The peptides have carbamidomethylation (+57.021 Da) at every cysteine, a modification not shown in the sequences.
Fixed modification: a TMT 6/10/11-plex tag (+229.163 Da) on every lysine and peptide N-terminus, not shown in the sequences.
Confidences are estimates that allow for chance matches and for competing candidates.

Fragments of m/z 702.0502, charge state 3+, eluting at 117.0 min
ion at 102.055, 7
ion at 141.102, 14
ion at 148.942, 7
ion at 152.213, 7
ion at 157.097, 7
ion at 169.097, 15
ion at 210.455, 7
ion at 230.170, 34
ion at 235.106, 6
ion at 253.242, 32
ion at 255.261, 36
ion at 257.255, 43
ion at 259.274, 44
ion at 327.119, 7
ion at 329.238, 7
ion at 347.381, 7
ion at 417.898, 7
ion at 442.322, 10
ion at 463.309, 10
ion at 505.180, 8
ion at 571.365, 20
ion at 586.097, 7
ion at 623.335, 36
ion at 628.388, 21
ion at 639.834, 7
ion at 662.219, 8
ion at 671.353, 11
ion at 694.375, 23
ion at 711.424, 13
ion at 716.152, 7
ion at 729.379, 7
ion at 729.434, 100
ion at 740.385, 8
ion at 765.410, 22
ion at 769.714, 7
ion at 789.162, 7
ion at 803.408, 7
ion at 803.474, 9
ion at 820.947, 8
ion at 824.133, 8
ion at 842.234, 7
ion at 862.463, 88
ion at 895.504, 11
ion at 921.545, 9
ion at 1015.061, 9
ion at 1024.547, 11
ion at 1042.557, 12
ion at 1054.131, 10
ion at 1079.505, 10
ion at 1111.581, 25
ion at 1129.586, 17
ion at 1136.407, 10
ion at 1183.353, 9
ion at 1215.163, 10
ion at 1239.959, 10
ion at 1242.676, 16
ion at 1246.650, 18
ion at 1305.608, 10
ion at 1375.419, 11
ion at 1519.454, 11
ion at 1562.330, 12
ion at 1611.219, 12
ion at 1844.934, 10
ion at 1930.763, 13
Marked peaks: 463.309 y_2 +SK | 623.335 y_3 +C | 694.375 y_4 +A | 765.410 y_5 +A | 862.463 y_6 +P | 639.834 y_10++ | 329.238 b_1 +V | 442.322 b_2 +I | 571.365 b_3 +E | 628.388 b_4 +G | 729.434 b_5 +T | 1042.557 b_8 +PSE | 1129.586 b_9 +S | 1242.676 b_10 +L | 711.424 b_5-H2O | 895.504 b_7-H2O | 1024.547 b_8-H2O | 1111.581 b_9-H2O | 141.102 internal PA-CO | 169.097 internal PA | 102.055 imm. E | 230.170 cleaved tag
Match: VIEGTPSESLPAACSK
Certainty: confident, 99%
Other possibilities: nothing close
Error: +0.0 ppm
Share of listed intensity explained: 51%
Measured neutral mass: 2103.129 Da
Order not fixed by the main ion series: S7-E8, S15-K16

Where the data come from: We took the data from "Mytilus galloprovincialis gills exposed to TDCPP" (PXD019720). The sample was taken from Mytilus galloprovincialis. The sample: run type: fraction series; material: gills; mixed conditions: control, solvent control (acetone) and TDCPP 10 µg/L at 7 and 28 days; extract: high pH reversed-phase peptide fraction; fraction: fraction 4. The proteins were cleaved with trypsin. MS/MS acquired on LTQ Orbitrap Elite.